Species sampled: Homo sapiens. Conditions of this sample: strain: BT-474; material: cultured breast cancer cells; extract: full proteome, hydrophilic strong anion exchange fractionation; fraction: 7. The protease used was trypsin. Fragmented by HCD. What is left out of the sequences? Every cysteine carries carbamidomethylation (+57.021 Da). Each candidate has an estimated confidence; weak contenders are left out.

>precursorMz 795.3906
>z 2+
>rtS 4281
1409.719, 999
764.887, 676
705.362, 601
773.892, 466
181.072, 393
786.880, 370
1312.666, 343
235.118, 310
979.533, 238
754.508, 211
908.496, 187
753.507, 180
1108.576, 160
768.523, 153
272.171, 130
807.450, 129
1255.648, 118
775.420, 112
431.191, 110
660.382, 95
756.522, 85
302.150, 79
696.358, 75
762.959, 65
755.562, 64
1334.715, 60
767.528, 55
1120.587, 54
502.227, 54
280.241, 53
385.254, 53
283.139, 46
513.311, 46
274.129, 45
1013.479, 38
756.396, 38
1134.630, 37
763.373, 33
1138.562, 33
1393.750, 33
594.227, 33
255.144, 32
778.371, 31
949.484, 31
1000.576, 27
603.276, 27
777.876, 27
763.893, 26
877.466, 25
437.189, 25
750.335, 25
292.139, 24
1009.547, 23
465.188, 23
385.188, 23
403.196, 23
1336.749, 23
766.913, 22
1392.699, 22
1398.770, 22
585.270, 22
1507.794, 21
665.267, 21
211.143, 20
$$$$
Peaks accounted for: 181.072 = b1, 211.143 = int(LP), 255.144 = y2-17, 272.171 = y2, 302.150 = int(PGF), 385.254 = y3, 431.191 = int(PGFE), 502.227 = int(PGFEA), 513.311 = y4, 603.276 = b10(2+), 660.382 = y5, 696.358 = y12-18(2+), 705.362 = y12(2+), 786.880 = parent-17(2+), 807.450 = y6, 908.496 = y7, 979.533 = y8, 1108.576 = y9, 1255.648 = y10, 1312.666 = y11, 1392.699 = y12-17, 1409.719 = y12
Best candidate: [+43.0058]-HPGFEATFFQLPR
ID confidence: 99%
Runners-up: n/a
Theoretical neutral mass: 1588.7787 Da
Share of listed intensity explained: 56%
Bond coverage: 11 of 12
Source protein: Suppressor of tumorigenicity 14 protein (ST14, Q9Y5Y6)
Position in protein: 324-336
Neutral mass: 1588.767 Da
Order not fixed by the main ion series: P12-R13